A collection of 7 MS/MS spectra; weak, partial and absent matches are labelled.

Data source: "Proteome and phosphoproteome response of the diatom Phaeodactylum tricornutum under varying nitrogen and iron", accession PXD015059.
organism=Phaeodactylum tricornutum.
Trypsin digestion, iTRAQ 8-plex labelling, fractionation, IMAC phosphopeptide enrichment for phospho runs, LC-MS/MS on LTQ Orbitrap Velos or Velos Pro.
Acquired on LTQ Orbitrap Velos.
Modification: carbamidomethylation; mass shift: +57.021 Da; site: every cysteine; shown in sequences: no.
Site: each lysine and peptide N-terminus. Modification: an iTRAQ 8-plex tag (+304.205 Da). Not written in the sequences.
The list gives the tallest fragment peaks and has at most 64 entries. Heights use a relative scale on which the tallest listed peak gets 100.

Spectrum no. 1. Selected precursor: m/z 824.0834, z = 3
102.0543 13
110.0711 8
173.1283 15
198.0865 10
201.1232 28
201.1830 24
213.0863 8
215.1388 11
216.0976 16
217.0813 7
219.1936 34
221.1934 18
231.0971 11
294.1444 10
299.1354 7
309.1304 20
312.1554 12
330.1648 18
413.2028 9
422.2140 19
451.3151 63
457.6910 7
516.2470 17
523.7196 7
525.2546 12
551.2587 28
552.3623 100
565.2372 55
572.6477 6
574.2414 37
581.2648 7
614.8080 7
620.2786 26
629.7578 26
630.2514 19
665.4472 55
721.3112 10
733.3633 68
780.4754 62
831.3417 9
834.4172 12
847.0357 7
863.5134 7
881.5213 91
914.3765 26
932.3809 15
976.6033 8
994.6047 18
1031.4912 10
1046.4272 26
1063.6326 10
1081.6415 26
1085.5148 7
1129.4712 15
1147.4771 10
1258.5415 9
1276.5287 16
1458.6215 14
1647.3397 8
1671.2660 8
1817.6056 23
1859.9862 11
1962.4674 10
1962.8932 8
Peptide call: unidentified
Observed mass: 2469.228 Da

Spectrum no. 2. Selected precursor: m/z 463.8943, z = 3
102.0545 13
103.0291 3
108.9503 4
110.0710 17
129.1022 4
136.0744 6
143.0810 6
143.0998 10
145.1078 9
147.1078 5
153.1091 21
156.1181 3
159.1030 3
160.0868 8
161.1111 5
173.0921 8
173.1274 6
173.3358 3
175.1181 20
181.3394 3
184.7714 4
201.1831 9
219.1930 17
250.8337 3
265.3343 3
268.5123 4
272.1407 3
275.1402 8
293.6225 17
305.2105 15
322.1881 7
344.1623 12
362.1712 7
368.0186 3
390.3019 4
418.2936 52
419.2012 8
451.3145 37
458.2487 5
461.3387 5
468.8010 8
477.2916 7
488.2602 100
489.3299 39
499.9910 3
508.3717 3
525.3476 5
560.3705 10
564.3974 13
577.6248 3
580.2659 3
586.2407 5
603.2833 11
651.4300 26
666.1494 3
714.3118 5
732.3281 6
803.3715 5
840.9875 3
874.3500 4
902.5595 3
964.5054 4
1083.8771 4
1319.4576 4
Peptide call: LAAEDPS[Phospho]FR 99%
Error: -2.4 ppm; Matched intensity: 48%; Observed mass: 1388.661 Da
Peak labels:
102.0545 13 E immonium
103.0291 3 ?
108.9503 4 ?
110.0710 17 ?
129.1022 4 ?
136.0744 6 ?
143.0810 6 internal AA
143.0998 10 ?
145.1078 9 ?
147.1078 5 ?
153.1091 21 ?
156.1181 3 ?
159.1030 3 ?
160.0868 8 ?
161.1111 5 ?
173.0921 8 ?
173.1274 6 ?
173.3358 3 ?
175.1181 20 y1
181.3394 3 ?
184.7714 4 ?
201.1831 9 ?
219.1930 17 ?
250.8337 3 ?
265.3343 3 ?
268.5123 4 ?
272.1407 3 ?
275.1402 8 ?
293.6225 17 y4^2
305.2105 15 tag ion
322.1881 7 y2
344.1623 12 ?
362.1712 7 ?
368.0186 3 ?
390.3019 4 a1
418.2936 52 b1
419.2012 8 ?
451.3145 37 ?
458.2487 5 ?
461.3387 5 a2
468.8010 8 ?
477.2916 7 ?
488.2602 100 y4-H3PO4
489.3299 39 b2
499.9910 3 ?
508.3717 3 ?
525.3476 5 ?
560.3705 10 b3
564.3974 13 ?
577.6248 3 ?
580.2659 3 ?
586.2407 5 y4
603.2833 11 y5-H3PO4
651.4300 26 ?
666.1494 3 ?
714.3118 5 ?
732.3281 6 y6-H3PO4
803.3715 5 y7-H3PO4
840.9875 3 ?
874.3500 4 ?
902.5595 3 ?
964.5054 4 ?
1083.8771 4 ?
1319.4576 4 ?

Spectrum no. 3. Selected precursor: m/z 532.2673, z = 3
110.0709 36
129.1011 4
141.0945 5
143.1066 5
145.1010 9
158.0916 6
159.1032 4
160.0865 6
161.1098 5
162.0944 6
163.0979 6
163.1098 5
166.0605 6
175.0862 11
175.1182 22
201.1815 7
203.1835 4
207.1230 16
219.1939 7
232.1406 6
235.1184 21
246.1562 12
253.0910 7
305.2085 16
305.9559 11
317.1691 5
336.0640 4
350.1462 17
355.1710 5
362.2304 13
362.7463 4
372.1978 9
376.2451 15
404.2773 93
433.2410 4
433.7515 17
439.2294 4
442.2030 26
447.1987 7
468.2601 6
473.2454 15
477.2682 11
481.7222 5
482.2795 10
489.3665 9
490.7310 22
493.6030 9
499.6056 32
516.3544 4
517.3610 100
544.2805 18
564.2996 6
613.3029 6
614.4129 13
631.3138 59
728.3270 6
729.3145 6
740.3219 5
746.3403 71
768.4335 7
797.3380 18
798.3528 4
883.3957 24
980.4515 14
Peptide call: VLPHDSATAS[Phospho]GR 90%; else VLPHDSAT[Phospho]ASGR 10%
Positional isomers that this scan does not fully resolve.
Error: -1.1 ppm; Matched intensity: 74%; Observed mass: 1593.780 Da
Peak labels for the leading candidate:
110.0709 36 H immonium
129.1011 4 ?
141.0945 5 ?
143.1066 5 ?
145.1010 9 ?
158.0916 6 y1-NH3
159.1032 4 ?
160.0865 6 ?
161.1098 5 ?
162.0944 6 ?
163.0979 6 ?
163.1098 5 ?
166.0605 6 ?
175.0862 11 ?
175.1182 22 y1
201.1815 7 ?
203.1835 4 ?
207.1230 16 internal PH-CO
219.1939 7 ?
232.1406 6 y2
235.1184 21 internal PH
246.1562 12 ?
253.0910 7 internal HD
305.2085 16 tag ion
305.9559 11 ?
317.1691 5 ?
336.0640 4 ?
350.1462 17 internal PHD
355.1710 5 ?
362.2304 13 ?
362.7463 4 ?
372.1978 9 y4-H3PO4
376.2451 15 b4^2
404.2773 93 b1
433.2410 4 ?
433.7515 17 b5^2
439.2294 4 ?
442.2030 26 y9-H3PO4^2
447.1987 7 ?
468.2601 6 b6-H2O^2
473.2454 15 y5-H3PO4
477.2682 11 b6^2
481.7222 5 ?
482.2795 10 ?
489.3665 9 a2
490.7310 22 y10-H3PO4^2
493.6030 9 ?
499.6056 32 p-H3PO4^3
516.3544 4 ?
517.3610 100 b2
544.2805 18 y6-H3PO4
564.2996 6 ?
613.3029 6 ?
614.4129 13 b3
631.3138 59 y7-H3PO4
728.3270 6 ?
729.3145 6 ?
740.3219 5 ?
746.3403 71 y8-H3PO4
768.4335 7 ?
797.3380 18 ?
798.3528 4 ?
883.3957 24 y9-H3PO4
980.4515 14 y10-H3PO4

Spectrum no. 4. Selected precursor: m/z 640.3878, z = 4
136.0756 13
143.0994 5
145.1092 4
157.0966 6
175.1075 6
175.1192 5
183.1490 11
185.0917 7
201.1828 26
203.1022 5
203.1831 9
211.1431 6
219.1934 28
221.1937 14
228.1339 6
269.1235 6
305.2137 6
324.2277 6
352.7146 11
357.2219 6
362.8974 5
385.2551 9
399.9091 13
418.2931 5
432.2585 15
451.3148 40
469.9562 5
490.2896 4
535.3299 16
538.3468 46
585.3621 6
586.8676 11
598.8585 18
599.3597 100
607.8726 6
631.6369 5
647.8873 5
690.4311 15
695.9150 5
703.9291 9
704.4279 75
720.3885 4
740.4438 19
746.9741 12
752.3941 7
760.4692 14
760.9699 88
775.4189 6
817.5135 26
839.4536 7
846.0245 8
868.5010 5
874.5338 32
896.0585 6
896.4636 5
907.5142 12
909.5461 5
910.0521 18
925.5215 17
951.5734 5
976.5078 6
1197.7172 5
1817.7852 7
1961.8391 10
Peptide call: QGFKQPLLIGGATTSK 99%
Error: -5.4 ppm; Matched intensity: 63%; Observed mass: 2557.522 Da
Peak labels:
136.0756 13 ?
143.0994 5 ?
145.1092 4 ?
157.0966 6 ?
175.1075 6 internal TT-CO
175.1192 5 ?
183.1490 11 internal PL-CO
185.0917 7 internal TT-H2O
201.1828 26 ?
203.1022 5 internal TT
203.1831 9 ?
211.1431 6 internal PL
219.1934 28 ?
221.1937 14 ?
228.1339 6 internal IGG
269.1235 6 ?
305.2137 6 tag ion
324.2277 6 internal PLL
352.7146 11 ?
357.2219 6 ?
362.8974 5 ?
385.2551 9 ?
399.9091 13 ?
418.2931 5 ?
432.2585 15 ?
451.3148 40 y1
469.9562 5 ?
490.2896 4 b2
535.3299 16 b4^2
538.3468 46 y2
585.3621 6 ?
586.8676 11 ?
598.8585 18 ?
599.3597 100 b5^2
607.8726 6 ?
631.6369 5 ?
647.8873 5 b6^2
690.4311 15 ?
695.9150 5 b7-NH3^2
703.9291 9 ?
704.4279 75 b7^2
720.3885 4 ?
740.4438 19 y4
746.9741 12 ?
752.3941 7 ?
760.4692 14 ?
760.9699 88 b8^2
775.4189 6 ?
817.5135 26 b9^2
839.4536 7 ?
846.0245 8 b10^2
868.5010 5 y6
874.5338 32 b11^2
896.0585 6 ?
896.4636 5 ?
907.5142 12 y7-H2O
909.5461 5 ?
910.0521 18 b12^2
925.5215 17 y7
951.5734 5 b13-H2O^2
976.5078 6 ?
1197.7172 5 b5
1817.7852 7 ?
1961.8391 10 ?

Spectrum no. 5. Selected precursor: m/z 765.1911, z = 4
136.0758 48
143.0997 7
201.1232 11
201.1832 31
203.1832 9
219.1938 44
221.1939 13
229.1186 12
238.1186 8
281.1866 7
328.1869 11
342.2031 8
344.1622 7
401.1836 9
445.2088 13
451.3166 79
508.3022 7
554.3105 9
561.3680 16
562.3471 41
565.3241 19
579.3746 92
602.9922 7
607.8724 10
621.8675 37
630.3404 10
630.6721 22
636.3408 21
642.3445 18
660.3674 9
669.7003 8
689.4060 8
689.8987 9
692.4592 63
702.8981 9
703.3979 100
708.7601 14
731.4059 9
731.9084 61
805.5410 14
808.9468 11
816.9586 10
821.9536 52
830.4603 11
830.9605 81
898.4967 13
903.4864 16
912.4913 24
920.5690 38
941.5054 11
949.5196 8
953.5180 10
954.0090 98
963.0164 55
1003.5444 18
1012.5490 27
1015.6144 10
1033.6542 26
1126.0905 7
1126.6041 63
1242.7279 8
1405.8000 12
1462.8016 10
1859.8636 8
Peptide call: KYDNLYGPTYTVLDLLQK picked at isotope +1 99%
Matched intensity: 74%; Observed mass: 3056.735 Da (M+1 peak)
Peak labels:
136.0758 48 Y immonium
143.0997 7 ?
201.1232 11 internal TV
201.1832 31 ?
203.1832 9 ?
219.1938 44 ?
221.1939 13 ?
229.1186 12 internal LD
238.1186 8 ?
281.1866 7 ?
328.1869 11 internal VLD
342.2031 8 internal LDL
344.1622 7 ?
401.1836 9 ?
445.2088 13 ?
451.3166 79 y1
508.3022 7 b3^2
554.3105 9 ?
561.3680 16 y2-H2O
562.3471 41 y2-NH3
565.3241 19 b4^2
579.3746 92 y2
602.9922 7 ?
607.8724 10 ?
621.8675 37 b5^2
630.3404 10 ?
630.6721 22 ?
636.3408 21 ?
642.3445 18 ?
660.3674 9 ?
669.7003 8 ?
689.4060 8 ?
689.8987 9 ?
692.4592 63 y3
702.8981 9 ?
703.3979 100 b6^2
708.7601 14 ?
731.4059 9 ?
731.9084 61 b7^2
805.5410 14 y4
808.9468 11 ?
816.9586 10 ?
821.9536 52 b9-H2O^2
830.4603 11 ?
830.9605 81 b9^2
898.4967 13 ?
903.4864 16 b10-H2O^2
912.4913 24 b10^2
920.5690 38 y5
941.5054 11 ?
949.5196 8 ?
953.5180 10 ?
954.0090 98 b11-H2O^2
963.0164 55 b11^2
1003.5444 18 b12-H2O^2
1012.5490 27 b12^2
1015.6144 10 ?
1033.6542 26 y6
1126.0905 7 ?
1126.6041 63 b14^2
1242.7279 8 b5
1405.8000 12 b6
1462.8016 10 b7
1859.8636 8 ?

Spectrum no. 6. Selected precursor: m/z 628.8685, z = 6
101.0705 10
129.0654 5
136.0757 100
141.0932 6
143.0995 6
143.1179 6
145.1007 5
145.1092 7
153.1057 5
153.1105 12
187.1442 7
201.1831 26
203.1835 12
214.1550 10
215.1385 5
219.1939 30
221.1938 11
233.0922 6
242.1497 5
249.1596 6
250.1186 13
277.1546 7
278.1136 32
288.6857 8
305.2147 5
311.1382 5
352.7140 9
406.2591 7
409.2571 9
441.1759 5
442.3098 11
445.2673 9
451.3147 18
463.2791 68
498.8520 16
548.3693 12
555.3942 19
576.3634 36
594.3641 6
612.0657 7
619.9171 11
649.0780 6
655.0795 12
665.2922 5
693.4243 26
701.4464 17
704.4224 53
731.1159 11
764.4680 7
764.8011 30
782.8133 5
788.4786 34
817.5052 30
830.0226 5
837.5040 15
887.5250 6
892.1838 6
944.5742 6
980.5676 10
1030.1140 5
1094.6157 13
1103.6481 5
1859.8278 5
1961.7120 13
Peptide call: TGIQIYNYFATLDEKYEILKK picked at isotope +1 99%
Matched intensity: 74%; Observed mass: 3767.167 Da (M+1 peak)
Peak labels:
101.0705 10 Q immonium
129.0654 5 ?
136.0757 100 Y immonium
141.0932 6 ?
143.0995 6 ?
143.1179 6 ?
145.1007 5 ?
145.1092 7 ?
153.1057 5 ?
153.1105 12 ?
187.1442 7 internal TL-CO
201.1831 26 ?
203.1835 12 ?
214.1550 10 internal IQ-CO
215.1385 5 internal TL
219.1939 30 ?
221.1938 11 ?
233.0922 6 ?
242.1497 5 internal IQ
249.1596 6 internal IY-CO
250.1186 13 internal YN-CO
277.1546 7 internal IY
278.1136 32 internal YN
288.6857 8 ?
305.2147 5 tag ion
311.1382 5 internal YF
352.7140 9 ?
406.2591 7 b1
409.2571 9 ?
441.1759 5 internal YNY
442.3098 11 y2^2
445.2673 9 b2-H2O
451.3147 18 y1
463.2791 68 b2
498.8520 16 y3^2
548.3693 12 a3
555.3942 19 y4^2
576.3634 36 b3
594.3641 6 ?
612.0657 7 y7^3
619.9171 11 y5^2
649.0780 6 ?
655.0795 12 y8^3
665.2922 5 ?
693.4243 26 y9^3
701.4464 17 y6^2
704.4224 53 b4
731.1159 11 y10^3
764.4680 7 ?
764.8011 30 y11^3
782.8133 5 ?
788.4786 34 y12^3
817.5052 30 b5
830.0226 5 ?
837.5040 15 y13^3
887.5250 6 ?
892.1838 6 ?
944.5742 6 ?
980.5676 10 b6
1030.1140 5 ?
1094.6157 13 b7
1103.6481 5 ?
1859.8278 5 ?
1961.7120 13 ?

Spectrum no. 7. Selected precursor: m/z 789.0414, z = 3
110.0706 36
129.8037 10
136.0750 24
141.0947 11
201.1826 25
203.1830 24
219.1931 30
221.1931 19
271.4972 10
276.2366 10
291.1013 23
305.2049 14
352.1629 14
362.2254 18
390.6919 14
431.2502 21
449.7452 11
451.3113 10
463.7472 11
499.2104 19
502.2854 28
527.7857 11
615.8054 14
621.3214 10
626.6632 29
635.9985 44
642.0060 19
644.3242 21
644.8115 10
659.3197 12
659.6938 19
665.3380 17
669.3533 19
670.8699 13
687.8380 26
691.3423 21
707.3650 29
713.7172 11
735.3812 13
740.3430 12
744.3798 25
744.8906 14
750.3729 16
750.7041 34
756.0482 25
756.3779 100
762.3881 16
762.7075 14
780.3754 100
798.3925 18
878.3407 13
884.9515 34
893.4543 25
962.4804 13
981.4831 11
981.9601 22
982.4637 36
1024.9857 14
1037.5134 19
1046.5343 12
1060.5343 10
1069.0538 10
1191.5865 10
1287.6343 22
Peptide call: GS[Phospho]AYDLSGPSKDHVDE 99%
Error: -3.1 ppm; Matched intensity: 46%; Observed mass: 2364.102 Da
Peak labels:
110.0706 36 H immonium
129.8037 10 ?
136.0750 24 Y immonium
141.0947 11 ?
201.1826 25 ?
203.1830 24 ?
219.1931 30 ?
221.1931 19 ?
271.4972 10 ?
276.2366 10 ?
291.1013 23 ?
305.2049 14 tag ion
352.1629 14 internal DHV
362.2254 18 b1
390.6919 14 ?
431.2502 21 b2-H3PO4
449.7452 11 ?
451.3113 10 ?
463.7472 11 ?
499.2104 19 y4
502.2854 28 b3-H3PO4
527.7857 11 ?
615.8054 14 y8^2
621.3214 10 ?
626.6632 29 ?
635.9985 44 ?
642.0060 19 ?
644.3242 21 y9^2
644.8115 10 ?
659.3197 12 ?
659.6938 19 ?
665.3380 17 ?
669.3533 19 ?
670.8699 13 ?
687.8380 26 y10^2
691.3423 21 ?
707.3650 29 ?
713.7172 11 ?
735.3812 13 y11-H2O^2
740.3430 12 ?
744.3798 25 y11^2
744.8906 14 y11^2 M+1
750.3729 16 ?
750.7041 34 ?
756.0482 25 ?
756.3779 100 p-H3PO4^3
762.3881 16 ?
762.7075 14 ?
780.3754 100 b5-H3PO4
798.3925 18 ?
878.3407 13 b5
884.9515 34 b12-H3PO4^2
893.4543 25 b6-H3PO4
962.4804 13 ?
981.4831 11 ?
981.9601 22 ?
982.4637 36 ?
1024.9857 14 ?
1037.5134 19 b8-H3PO4
1046.5343 12 y6
1060.5343 10 b15-H3PO4^2
1069.0538 10 ?
1191.5865 10 ?
1287.6343 22 y9